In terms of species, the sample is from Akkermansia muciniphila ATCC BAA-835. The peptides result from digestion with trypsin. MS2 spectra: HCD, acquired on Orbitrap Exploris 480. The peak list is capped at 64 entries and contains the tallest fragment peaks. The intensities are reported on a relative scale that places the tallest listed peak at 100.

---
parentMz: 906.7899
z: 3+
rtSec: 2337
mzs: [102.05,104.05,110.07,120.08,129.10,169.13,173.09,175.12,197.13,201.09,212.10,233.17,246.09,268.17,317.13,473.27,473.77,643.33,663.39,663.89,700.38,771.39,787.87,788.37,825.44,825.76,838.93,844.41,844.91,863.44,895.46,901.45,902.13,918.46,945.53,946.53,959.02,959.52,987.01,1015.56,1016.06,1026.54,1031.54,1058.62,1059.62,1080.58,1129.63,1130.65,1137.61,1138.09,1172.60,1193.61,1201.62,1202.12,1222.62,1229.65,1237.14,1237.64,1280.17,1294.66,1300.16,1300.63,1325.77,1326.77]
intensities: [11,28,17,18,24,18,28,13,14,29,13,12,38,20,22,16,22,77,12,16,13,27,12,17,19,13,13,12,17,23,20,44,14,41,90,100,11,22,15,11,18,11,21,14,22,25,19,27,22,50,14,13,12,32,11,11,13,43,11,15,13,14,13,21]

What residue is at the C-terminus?
Arginine (R)

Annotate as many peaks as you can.
175.12 (y1) | 643.33 (y5) | 771.39 (y6) | 918.46 (y7) | 1031.54 (y8) | 959.02 (y15(2+)) | 1015.56 (y16(2+)) | 1201.62 (y19(2+)) | 1237.14 (y20(2+)) | 246.09 (b2) | 317.13 (b3) | 787.87 (b13(2+)) | 844.41 (b14(2+)) | 102.05 (imm E) | 104.05 (imm M) | 110.07 (imm H) | 120.08 (imm F) | 788.37 (b13(2+) 13C) | 844.91 (b14(2+) 13C) | 959.52 (y15(2+) 13C) | 1016.06 (y16(2+) 13C) | 1202.12 (y19(2+) 13C)

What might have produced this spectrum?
{"MNAQDELKIRDMEILFQPFHSR": "secure"}

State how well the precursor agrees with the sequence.
That is an error of +2.2 ppm, since the calculated m/z is 906.7879.